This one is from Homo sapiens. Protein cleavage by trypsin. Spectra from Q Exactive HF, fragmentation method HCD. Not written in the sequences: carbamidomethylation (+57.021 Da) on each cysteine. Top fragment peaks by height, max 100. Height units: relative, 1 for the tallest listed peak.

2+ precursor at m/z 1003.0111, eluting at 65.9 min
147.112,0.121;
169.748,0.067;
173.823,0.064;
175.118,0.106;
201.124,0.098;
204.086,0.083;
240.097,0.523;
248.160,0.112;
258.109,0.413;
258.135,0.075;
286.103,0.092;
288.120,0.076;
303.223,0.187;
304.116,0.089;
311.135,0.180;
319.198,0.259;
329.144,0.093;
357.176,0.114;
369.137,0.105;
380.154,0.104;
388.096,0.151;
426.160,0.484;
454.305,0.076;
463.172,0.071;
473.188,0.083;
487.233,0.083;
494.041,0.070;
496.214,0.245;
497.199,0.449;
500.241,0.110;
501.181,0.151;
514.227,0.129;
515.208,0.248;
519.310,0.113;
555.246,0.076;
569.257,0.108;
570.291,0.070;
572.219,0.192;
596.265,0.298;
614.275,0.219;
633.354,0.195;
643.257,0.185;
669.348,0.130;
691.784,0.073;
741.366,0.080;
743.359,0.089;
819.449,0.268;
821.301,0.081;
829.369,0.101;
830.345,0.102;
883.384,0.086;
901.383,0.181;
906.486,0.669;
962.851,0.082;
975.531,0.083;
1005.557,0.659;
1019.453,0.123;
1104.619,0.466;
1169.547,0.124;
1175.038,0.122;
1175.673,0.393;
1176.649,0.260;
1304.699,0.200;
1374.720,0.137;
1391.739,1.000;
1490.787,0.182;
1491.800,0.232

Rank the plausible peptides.
EQAN[Deamidated]AVSEAVVSSVNTVATK
Match probability: 98%
Not ruled out: none

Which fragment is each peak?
{"1391.739": "y14", "906.486": "y9", "1005.557": "y10", "240.097": "b2-H2O", "426.160": "b4-H2O", "1104.619": "y11", "497.199": "b5-H2O", "258.109": "b2", "1175.673": "y12", "596.265": "b6-H2O", "819.449": "y8", "319.198": "y3", "515.208": "b5", "1491.800": "y15 13C", "614.275": "b6", "1304.699": "y13", "633.354": "y6", "1490.787": "y15", "901.383": "b9", "311.135": "b3-H2O", "1374.720": "y14-NH3", "1169.547": "b12-NH3", "147.112": "y1", "357.176": "int. AN[Deamidated]AV", "519.310": "y5", "248.160": "y2", "830.345": "b8", "201.124": "int. TV", "329.144": "b3", "883.384": "b9-H2O", "288.120": "int. SEA"}

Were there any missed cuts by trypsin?
It has none.

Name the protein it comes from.
Gamma-synuclein (SNCG, O76070), residues 61 to 80.